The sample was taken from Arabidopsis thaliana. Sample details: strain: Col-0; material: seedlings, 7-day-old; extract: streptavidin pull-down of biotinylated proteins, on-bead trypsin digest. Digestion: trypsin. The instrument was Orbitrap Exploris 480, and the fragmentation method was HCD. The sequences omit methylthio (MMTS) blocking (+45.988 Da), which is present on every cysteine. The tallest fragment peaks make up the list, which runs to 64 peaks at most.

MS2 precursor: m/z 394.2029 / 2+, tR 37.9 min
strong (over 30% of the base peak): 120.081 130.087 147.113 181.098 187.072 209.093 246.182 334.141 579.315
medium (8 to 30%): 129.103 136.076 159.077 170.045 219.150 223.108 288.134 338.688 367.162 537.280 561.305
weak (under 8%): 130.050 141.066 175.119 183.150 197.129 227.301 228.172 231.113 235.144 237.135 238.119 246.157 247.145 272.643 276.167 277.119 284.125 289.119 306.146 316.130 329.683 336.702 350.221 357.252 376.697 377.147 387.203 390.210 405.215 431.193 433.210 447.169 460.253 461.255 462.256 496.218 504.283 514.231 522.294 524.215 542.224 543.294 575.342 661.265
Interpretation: (pyro)-EPGEFVK
Conf.: 80%
Precursor neutral mass: 786.391 Da
Peak labels:
m/z 147.113: y1 +K
m/z 246.182: y2 +V
m/z 522.294: y4 +EF
m/z 579.315: y5 +G
m/z 338.688: y6++ +P
m/z 209.093: b2 +(pyro)-EP
m/z 542.224: b5 +GEF
m/z 129.103: y1-H2O
m/z 130.087: y1-NH3
m/z 228.172: y2-H2O
m/z 504.283: y4-H2O
m/z 561.305: y5-H2O
m/z 329.683: y6-H2O++
m/z 377.147: b4-H2O
m/z 524.215: b5-H2O
m/z 181.098: a2
m/z 238.119: a3
m/z 514.231: a5
m/z 159.077: int(GE-CO)
m/z 187.072: int(GE)
m/z 219.150: int(FV-CO)
m/z 247.145: int(FV)
m/z 277.119: int(EF)
m/z 284.125: int(PGE)
m/z 316.130: int(GEF-H2O)
m/z 334.141: int(GEF)
m/z 431.193: int(PGEF)
m/z 433.210: int(GEFV)
m/z 120.081: immonium F